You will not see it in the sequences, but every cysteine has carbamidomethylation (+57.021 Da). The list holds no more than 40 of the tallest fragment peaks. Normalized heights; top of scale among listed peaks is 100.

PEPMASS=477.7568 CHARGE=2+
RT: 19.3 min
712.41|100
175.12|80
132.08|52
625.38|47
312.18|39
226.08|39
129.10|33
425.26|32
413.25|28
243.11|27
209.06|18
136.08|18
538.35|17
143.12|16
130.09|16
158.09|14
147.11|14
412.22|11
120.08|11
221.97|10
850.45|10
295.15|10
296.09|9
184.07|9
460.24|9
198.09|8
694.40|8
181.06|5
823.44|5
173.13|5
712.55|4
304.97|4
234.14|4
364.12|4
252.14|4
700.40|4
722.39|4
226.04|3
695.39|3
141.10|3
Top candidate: NQSSLLHR (confident)
PTMs: none
Chemical formula: C39H67N15O13
Bond coverage: 5 of 7
Species: Mus musculus
Precursor neutral mass: 953.499 Da
Fragment matches:
  158.09 y1-17
  175.12 y1
  226.08 b2-17
  243.11 b2
  295.15 y2-17
  312.18 y2
  412.22 y7-17^2+
  425.26 y3
  625.38 y5
  694.40 y6-18
  695.39 y6-17
  712.41 y6
  823.44 y7-17

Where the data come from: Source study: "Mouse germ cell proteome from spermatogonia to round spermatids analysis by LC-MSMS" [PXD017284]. Sample source (organism): Mus musculus. Recorded for this sample: material: male germ cells; fraction: fraction 3. The proteins were cleaved with trypsin. Instrument: Q Exactive HF, HCD.